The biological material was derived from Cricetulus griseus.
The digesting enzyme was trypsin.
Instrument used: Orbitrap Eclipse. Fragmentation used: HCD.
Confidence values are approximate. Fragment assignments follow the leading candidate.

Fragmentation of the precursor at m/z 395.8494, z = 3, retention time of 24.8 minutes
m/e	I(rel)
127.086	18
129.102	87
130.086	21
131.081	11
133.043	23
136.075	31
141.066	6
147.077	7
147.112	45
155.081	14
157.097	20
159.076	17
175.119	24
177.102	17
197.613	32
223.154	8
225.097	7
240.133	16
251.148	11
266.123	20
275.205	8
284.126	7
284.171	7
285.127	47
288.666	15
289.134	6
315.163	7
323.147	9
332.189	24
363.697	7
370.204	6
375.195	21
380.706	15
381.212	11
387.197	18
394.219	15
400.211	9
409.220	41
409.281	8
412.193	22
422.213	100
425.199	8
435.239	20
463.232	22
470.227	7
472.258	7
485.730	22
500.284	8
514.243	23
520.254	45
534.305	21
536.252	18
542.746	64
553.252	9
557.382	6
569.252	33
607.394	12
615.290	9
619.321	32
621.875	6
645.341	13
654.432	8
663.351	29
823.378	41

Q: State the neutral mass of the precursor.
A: The m/z less the proton mass (1.00728), all multiplied by 3, is 1184.526 Da.

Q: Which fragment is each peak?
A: 147.11 (y1 +K), 275.21 (y2 +K), 435.24 (y3 +C[Carbamidomethyl]), 534.31 (y4 +V), 663.35 (y5 +E), 823.38 (y6 +C[Carbamidomethyl]), 412.19 (y6^2), 485.73 (y7^2 +F), 514.24 (y8^2 +G), 542.75 (y9^2 +G), 159.08 (b2 +TG), 129.10 (y1-H2O), 130.09 (y1-NH3), 645.34 (y5-H2O), 141.07 (b2-H2O), 131.08 (a2), 133.04 (imm. C(cam))

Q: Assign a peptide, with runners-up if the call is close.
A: TGGFC[Carbamidomethyl]EVC[Carbamidomethyl]KK, 99%